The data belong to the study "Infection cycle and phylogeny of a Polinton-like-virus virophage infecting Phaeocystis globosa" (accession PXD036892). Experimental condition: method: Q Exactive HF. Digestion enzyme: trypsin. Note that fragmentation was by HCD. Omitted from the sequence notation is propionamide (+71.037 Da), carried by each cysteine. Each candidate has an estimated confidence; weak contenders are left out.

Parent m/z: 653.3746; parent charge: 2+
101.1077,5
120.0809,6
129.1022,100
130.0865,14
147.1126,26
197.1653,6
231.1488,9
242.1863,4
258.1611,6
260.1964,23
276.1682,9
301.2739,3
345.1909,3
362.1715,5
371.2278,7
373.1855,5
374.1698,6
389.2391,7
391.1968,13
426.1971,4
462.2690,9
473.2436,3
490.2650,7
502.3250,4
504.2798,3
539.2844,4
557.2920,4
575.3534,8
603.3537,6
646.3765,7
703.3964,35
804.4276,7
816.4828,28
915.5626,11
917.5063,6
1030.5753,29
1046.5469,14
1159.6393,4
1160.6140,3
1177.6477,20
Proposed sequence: KFDVLGGSIELK (confidence 99%)
Elemental formula: C60H100N14O18 | Precursor mass error: +0.5 ppm | Protein match: Uncharacterized protein (PANT1444_LOCUS10839, A0A7S0EMT2) | Observed mass: 1304.735 Da
Assignments: 147.1126 = y1 +K | 260.1964 = y2 +L | 389.2391 = y3 +E | 502.3250 = y4 +I | 646.3765 = y6 +GS | 703.3964 = y7 +G | 816.4828 = y8 +L | 1030.5753 = y10 +DV | 1177.6477 = y11 +F | 276.1682 = b2 +KF | 391.1968 = b3 +D | 490.2650 = b4 +V | 603.3537 = b5 +L | 804.4276 = b8 +GGS | 917.5063 = b9 +I | 1046.5469 = b10 +E | 1159.6393 = b11 +L | 129.1022 = y1-18 | 130.0865 = y1-17 | 242.1863 = y2-18 | 371.2278 = y3-18 | 1160.6140 = y11-17 | 258.1611 = b2-18 | 373.1855 = b3-18 | 374.1698 = b3-17 | 473.2436 = b4-17 | 101.1077 = a1 | 462.2690 = a4 | 575.3534 = a5 | 362.1715 = internal-FDV | 120.0809 = imm F